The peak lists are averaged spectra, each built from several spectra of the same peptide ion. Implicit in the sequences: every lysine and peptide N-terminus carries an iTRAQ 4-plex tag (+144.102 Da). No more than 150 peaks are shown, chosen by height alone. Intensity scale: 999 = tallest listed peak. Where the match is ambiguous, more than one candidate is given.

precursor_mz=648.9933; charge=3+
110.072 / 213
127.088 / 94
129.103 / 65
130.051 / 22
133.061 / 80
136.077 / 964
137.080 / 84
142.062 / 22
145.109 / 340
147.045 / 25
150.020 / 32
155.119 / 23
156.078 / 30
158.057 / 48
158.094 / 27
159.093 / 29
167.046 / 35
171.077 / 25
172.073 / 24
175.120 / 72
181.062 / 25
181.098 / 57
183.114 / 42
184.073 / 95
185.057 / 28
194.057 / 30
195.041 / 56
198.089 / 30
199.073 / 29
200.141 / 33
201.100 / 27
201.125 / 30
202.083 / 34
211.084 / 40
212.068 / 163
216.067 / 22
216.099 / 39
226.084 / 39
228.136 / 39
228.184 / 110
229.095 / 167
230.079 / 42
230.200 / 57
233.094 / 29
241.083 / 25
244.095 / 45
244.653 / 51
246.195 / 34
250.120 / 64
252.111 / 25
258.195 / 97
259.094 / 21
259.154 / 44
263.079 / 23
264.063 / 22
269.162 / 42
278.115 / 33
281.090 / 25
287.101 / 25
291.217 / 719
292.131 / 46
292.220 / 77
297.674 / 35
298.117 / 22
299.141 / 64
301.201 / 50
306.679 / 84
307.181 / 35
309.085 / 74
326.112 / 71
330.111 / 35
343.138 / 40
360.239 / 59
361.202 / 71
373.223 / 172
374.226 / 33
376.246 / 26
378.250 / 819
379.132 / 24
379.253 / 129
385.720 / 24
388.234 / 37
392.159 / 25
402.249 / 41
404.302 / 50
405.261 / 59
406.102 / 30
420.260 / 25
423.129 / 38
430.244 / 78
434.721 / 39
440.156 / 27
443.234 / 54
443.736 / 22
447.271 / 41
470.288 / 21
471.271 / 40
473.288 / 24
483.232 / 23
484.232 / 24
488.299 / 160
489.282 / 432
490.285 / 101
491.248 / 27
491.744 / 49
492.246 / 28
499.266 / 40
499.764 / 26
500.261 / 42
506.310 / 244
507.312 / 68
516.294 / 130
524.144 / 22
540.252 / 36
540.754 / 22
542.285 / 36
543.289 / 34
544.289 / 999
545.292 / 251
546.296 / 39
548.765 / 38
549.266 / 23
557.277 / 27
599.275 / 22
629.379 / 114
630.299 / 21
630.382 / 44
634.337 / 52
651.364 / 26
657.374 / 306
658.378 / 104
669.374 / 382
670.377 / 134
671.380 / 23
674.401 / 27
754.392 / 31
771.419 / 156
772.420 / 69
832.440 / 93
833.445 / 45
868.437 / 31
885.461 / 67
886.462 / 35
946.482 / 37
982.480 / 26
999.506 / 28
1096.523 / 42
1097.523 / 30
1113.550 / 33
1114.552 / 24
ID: LDGNINNNNYYQSK
Conf.: secure, 99%
Elemental formula: C78[13C]6H129N23[15N]2O28 | Order taken from the database: none
Peak identities: b4 544.289, immonium Y 136.077, y2 378.250, y1 291.217, y3-17 489.282, y4 669.374, cleaved tag 145.109, b5 657.374, b4 M+1 545.292, y3 506.310, b2 373.223, internal NN 229.095, y3-18 488.299, b6 771.419, y4 M+1 670.377, a4 516.294, y2 M+1 379.253, a5 629.379, b5 M+1 658.378, y3-17 M+1 490.285, b1 258.195, y5 832.440, immonium Y M+1 137.080, b3 430.244, y1 M+1 292.220, b6 M+1 772.420, y3 M+1 507.312, b7 885.461, internal NY-28 250.120, y2-18 360.239, a1 230.200, y3-18(2+) 244.653, internal YQ 292.131, y5 M+1 833.445, a5 M+1 630.382, b9-17 1096.523, a3 402.249, internal NNN 343.138, internal NI 228.136, b4 M+2 546.296, internal QS 216.099, y6 946.482, b7 M+1 886.462, b9 1113.550, internal NY 278.115, b2 M+1 374.226, internal NI-28 200.141, b6-17 754.392, b7-17 868.437, internal QS-18 198.089, b9-17 M+1 1097.523, b8 999.506, internal NN-28 201.100, b8-17 982.480, y4-18 651.364, internal NNY 392.159, internal DGN 287.101, b9 M+1 1114.552, internal GN 172.073, y4 M+2 671.380

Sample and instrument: Material from Plasmodium falciparum was analysed. Which fragmentation method? HCD.